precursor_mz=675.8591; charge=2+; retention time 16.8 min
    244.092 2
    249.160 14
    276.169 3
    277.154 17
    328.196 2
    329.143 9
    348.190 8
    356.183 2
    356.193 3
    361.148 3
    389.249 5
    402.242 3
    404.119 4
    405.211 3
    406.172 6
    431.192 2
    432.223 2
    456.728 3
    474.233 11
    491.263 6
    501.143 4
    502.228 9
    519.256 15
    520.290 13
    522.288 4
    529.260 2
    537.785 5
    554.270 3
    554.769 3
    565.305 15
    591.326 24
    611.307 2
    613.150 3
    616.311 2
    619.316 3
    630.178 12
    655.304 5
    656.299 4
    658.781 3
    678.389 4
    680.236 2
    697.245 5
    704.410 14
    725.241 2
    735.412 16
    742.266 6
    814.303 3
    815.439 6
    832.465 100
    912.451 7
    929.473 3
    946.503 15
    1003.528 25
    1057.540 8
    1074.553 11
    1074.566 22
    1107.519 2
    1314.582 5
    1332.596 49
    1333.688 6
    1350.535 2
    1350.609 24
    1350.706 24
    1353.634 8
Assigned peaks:
  402.242 y3
  565.305 y4
  678.389 y5
  735.412 y6
  832.465 y7
  946.503 y8
  1003.528 y9
  1074.566 y10
  537.785 y10^2
  619.316 y11^2
  277.154 b2
  348.190 b3
  405.211 b4
  519.256 b5
  616.311 b6
  815.439 y7-NH3
  929.473 y8-NH3
  1057.540 y10-NH3
  502.228 b5-NH3
  656.299 b7-NH3
  249.160 a2
  1350.706 precursor
  406.172 int YAGN
Peptide: LYAGNPGLYNLR
Est. probability: 85%
Alternative assignments: IYAGNPGLYNLR (prob. 15%)
The sequence fits with Ile and with Leu.
Modifications: none
Formula: C62H95N17O17
Calculated mass: 1349.7092 Da
Taxon: Akkermansia muciniphila

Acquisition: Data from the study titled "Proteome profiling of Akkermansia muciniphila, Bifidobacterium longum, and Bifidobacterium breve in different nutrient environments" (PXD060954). Organism(s): Akkermansia muciniphila ATCC BAA-835. Sample conditions: strain: ATCC BAA-835; treatment: monoculture; medium: BHI base medium; material: cell pellet; time: 24 h. The proteins underwent trypsin digestion. The mass spectrometer used for acquisition was timsTOF Pro.